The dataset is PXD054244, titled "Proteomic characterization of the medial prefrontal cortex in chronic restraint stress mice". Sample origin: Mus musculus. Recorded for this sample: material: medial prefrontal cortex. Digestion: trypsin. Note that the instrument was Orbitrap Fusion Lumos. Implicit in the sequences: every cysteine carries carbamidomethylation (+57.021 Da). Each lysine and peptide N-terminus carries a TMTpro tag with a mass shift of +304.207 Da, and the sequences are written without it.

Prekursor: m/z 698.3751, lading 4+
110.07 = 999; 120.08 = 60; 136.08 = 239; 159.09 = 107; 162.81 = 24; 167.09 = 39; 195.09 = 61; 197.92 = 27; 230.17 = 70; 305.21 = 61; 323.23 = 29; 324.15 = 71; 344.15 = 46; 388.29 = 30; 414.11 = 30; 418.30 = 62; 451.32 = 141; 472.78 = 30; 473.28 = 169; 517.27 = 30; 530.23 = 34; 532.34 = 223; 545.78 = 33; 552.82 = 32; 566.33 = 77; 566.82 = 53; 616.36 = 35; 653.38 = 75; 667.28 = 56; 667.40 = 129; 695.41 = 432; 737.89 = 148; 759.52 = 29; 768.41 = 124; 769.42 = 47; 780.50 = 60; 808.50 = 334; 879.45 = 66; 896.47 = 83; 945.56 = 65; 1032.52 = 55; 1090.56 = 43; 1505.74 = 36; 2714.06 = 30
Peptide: LNYIHWVEDLIGHQDSDK
Est. probability: 99%
Modifications: only the fixed ones
Molecular formula: C114[13C]14H194N28[15N]4O37
Theoretical neutral mass: 2789.4634 Da
Mass error: +2.8 ppm
Explained intensity: 82%
Bond coverage: 12 of 17
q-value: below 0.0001
Source protein: RNA N(6)-adenosine-methyltransferase METTL16 (Mettl16, Q9CQG2)
Residues: 83-100
Peak assignments:
* 110.07 = imm(H)
* 136.08 = imm(Y)
* 159.09 = imm(W)
* 167.09 = internal GH-CO
* 195.09 = internal GH
* 305.21 = intact tag
* 324.15 = internal HW
* 344.15 = internal VED
* 418.30 = b1+
* 451.32 = y1+
* 473.28 = b5++
* 517.27 = y6++
* 530.23 = internal WVED
* 532.34 = b2+
* 545.78 = y7++
* 653.38 = y3+
* 667.40 = a3+
* 695.41 = b3+
* 737.89 = b9++
* 768.41 = y4+
* 808.50 = b4+
* 879.45 = y5-NH3+
* 896.47 = y5+
* 945.56 = b5+
* 1090.56 = y7+